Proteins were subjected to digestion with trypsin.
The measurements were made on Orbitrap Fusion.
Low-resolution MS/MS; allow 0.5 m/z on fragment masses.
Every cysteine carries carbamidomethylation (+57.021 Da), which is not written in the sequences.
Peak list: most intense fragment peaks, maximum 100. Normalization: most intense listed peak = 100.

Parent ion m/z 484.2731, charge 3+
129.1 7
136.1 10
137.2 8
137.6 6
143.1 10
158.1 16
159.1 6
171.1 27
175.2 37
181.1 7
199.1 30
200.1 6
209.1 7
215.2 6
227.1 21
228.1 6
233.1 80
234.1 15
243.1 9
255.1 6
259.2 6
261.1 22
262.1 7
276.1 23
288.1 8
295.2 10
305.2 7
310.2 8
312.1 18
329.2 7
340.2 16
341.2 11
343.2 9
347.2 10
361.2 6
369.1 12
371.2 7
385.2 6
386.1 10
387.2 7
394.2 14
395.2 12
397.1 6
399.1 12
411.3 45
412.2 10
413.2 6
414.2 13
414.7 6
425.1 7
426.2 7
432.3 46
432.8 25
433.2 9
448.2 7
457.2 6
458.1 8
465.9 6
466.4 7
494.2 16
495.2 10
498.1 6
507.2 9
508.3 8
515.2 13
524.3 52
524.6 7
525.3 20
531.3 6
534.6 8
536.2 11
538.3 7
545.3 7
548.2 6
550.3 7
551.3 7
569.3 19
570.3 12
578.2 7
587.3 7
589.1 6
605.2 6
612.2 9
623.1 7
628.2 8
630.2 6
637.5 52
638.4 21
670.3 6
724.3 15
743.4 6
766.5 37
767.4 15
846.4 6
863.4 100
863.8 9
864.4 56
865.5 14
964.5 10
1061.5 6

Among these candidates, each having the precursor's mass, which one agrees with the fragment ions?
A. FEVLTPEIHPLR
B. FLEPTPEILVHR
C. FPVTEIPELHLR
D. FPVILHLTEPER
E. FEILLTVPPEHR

Candidate B.

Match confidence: 99%
Ions assigned:
ion	m/z
y1-NH3	158.1
y1	175.2
a2	233.1
b2-H2O	243.1
b2	261.1
y2-NH3	295.2
y2	312.1
b6^2	343.2
y3-NH3	394.2
y3	411.3
y3 iso1	412.2
y7^2	432.3
y4	524.3
y9^2	531.3
y5	637.5
y5 iso1	638.4
y6	766.5
y6 iso1	767.4
y7-NH3	846.4
y7	863.4
y8	964.5